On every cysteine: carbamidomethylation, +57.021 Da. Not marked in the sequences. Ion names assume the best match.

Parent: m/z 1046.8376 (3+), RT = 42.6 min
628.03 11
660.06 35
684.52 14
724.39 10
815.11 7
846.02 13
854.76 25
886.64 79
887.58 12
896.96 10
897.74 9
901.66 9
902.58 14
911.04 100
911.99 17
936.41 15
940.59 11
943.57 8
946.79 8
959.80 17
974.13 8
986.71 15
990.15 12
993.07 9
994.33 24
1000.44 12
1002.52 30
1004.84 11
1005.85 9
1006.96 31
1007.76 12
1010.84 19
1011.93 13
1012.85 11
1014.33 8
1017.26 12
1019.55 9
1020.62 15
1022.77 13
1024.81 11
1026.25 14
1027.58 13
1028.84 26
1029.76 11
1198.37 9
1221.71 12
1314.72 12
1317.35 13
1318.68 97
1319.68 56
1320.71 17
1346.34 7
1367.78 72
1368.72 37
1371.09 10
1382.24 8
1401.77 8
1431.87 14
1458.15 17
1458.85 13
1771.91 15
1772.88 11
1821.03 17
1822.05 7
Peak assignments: nothing assigned
First choice: no reliable match

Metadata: The sample material stems from Staphylococcus aureus. Experimental condition: genotype: wild type; treatment: albumin bait; extract: albumin pull-down. Digestion of the proteins employed trypsin. Peptides were fragmented with CID and the spectra were recorded on LTQ Orbitrap Elite. Fragment m/z values are accurate only to about 0.5.